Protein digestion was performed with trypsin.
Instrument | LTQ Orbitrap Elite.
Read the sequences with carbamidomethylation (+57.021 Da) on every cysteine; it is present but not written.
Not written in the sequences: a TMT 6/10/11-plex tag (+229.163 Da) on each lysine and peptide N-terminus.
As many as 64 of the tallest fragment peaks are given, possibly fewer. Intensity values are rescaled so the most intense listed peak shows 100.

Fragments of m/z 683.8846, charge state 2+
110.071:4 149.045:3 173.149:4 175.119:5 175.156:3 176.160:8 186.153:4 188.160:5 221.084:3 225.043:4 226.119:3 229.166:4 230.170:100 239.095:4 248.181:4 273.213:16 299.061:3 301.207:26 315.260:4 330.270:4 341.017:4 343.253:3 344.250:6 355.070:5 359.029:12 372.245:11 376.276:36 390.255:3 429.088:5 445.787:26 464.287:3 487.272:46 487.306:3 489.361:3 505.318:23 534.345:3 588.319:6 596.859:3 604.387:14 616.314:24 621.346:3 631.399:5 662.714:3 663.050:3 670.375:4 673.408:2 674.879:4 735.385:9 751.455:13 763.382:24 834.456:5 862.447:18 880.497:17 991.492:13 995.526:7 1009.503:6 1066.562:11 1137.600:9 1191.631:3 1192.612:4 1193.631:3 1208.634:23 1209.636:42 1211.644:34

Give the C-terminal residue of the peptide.
Lysine, symbol K.

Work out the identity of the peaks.
- 376.276: y1
- 505.318: y2
- 604.387: y3
- 751.455: y4
- 880.497: y5
- 995.526: y6
- 1066.562: y7
- 301.207: b1
- 372.245: b2
- 487.272: b3
- 616.314: b4
- 763.382: b5
- 862.447: b6
- 991.492: b7
- 487.306: y2-H2O
- 273.213: a1
- 344.250: a2
- 588.319: a4
- 735.385: a5
- 834.456: a6
- 674.879: precursor-H2O++
- 230.170: tag ion

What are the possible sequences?
AADEFVEK (confidence 0.99)

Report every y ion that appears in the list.
y1, y2, y3, y4, y5, y6 and y7.

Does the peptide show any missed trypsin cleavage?
No.

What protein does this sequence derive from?
Hydroxyacyl-coenzyme A dehydrogenase, mitochondrial (Hadh, Q9WVK7), residues 88 to 95.

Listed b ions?
b1, b2, b3, b4, b5, b6 and b7.